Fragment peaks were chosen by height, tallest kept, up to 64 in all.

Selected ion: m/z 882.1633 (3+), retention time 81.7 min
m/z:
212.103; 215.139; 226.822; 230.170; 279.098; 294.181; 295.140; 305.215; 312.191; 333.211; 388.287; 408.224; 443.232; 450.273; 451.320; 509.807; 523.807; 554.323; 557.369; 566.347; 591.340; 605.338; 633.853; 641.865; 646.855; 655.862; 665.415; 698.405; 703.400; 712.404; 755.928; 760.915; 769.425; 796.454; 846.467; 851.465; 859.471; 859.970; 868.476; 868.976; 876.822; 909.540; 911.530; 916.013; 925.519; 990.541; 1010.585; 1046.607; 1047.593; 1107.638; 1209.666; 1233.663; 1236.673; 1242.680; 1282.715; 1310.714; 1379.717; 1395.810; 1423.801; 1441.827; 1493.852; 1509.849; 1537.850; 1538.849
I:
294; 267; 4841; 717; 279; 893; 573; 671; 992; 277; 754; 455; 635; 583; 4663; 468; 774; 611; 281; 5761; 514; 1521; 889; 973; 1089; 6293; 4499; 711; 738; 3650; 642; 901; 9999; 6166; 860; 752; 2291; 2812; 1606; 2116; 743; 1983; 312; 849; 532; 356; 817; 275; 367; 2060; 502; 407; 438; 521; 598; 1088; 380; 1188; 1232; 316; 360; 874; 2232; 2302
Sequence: (+304.21)-LRPNNFYTLNPTIMVDK(+304.21)
ID confidence: 99%
Modified residues: a TMTpro tag on the N-terminus and a TMTpro tag on K17 | Precursor error: -0.9 ppm | Explained intensity: 81% | Backbone bonds with an ion: 12 of 16 | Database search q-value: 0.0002 | Source protein: Rhs family protein (rhs, Q6MQX4) | Position in protein: 231-247 | Species: Bdellovibrio bacteriovorus | Neutral mass: 2643.468 Da
Explained peaks: 212.103 [internal-PN] | 215.139 [internal-TL] | 294.181 [internal-PTI-H2O] | 305.215 [intact tag] | 312.191 [internal-PTI] | 333.211 [y3²⁺] | 443.232 [internal-PTIM] | 450.273 [b5²⁺] | 451.320 [y1] | 523.807 [b6²⁺] | 554.323 [y7²⁺] | 557.369 [b2-NH3] | 566.347 [y2] | 605.338 [b7²⁺] | 646.855 [b8-H2O²⁺] | 655.862 [b8²⁺] | 665.415 [y3] | 703.400 [b9-H2O²⁺] | 712.404 [b9²⁺] | 760.915 [b10-NH3²⁺] | 769.425 [b10²⁺] | 796.454 [y4] | 859.471 [b12-H2O²⁺] | 859.970 [b12-NH3²⁺] | 868.476 [b12²⁺] | 868.976 [b12²⁺+i] | 909.540 [y5] | 916.013 [b13-H2O²⁺] | 990.541 [b14²⁺] | 1010.585 [y6] | 1046.607 [b6] | 1107.638 [y7] | 1209.666 [b7] | 1282.715 [a8] | 1310.714 [b8] | 1395.810 [a9] | 1423.801 [b9] | 1509.849 [a10] | 1537.850 [b10] | 1538.849 [b10+i]

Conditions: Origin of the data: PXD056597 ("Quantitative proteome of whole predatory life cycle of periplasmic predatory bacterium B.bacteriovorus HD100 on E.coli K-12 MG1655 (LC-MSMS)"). Sample source (organism): Bdellovibrio bacteriovorus HD100. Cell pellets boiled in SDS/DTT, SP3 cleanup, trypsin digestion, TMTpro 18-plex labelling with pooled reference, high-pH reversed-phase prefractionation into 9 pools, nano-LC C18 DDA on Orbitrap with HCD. Conditions of this sample: strain: HD100 and K-12 MG1655; material: cell pellet; genotype: wild type; medium: Ca/HEPES buffer. Peptides were generated by digestion with trypsin. Measured on Orbitrap Fusion Lumos.